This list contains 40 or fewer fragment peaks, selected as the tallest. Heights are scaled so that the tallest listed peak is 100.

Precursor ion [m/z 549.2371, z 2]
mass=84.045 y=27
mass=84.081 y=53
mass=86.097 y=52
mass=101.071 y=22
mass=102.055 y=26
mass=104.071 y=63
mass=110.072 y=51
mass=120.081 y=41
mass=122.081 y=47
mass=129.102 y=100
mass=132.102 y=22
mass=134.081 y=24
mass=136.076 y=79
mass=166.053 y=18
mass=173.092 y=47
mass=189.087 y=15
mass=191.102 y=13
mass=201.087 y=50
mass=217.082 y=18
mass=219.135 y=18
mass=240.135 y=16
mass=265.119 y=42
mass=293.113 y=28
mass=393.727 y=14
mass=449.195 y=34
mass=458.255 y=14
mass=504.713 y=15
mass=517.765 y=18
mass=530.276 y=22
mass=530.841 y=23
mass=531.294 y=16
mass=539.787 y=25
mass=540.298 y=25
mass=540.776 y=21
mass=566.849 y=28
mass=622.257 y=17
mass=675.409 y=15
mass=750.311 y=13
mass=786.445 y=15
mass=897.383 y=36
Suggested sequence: AEFQEHEHA (almost certain, 98%)
Formula: C47H64N14O17
Calculated monoisotopic mass: 1096.4574 Da
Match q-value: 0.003
Source protein: RNA-binding protein 28 (RBM28, Q9NW13)
Protein positions: 545-553
Assigned peaks: 110.072 imm. H | 201.087 b2 | 173.092 a2 | 120.081 imm. F | 897.383 y7 | 449.195 y7++ | 84.045 imm. E-H2O | 102.055 imm. E | 101.071 imm. Q | 622.257 y5 | 504.713 b8++ | 750.311 y6

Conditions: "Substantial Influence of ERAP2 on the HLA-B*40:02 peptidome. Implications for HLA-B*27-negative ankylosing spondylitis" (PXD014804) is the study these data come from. Sample organism: Homo sapiens. Sample conditions: strain: HMy2.C1R transfected with HLA-B*40:02; material: B lymphoblastoid cells; extract: HLA class I-bound peptides (W6/32 immunoaffinity, acid elution). No protease was added before measurement. The mass spectrometer used was Q Exactive, with HCD as the fragmentation method.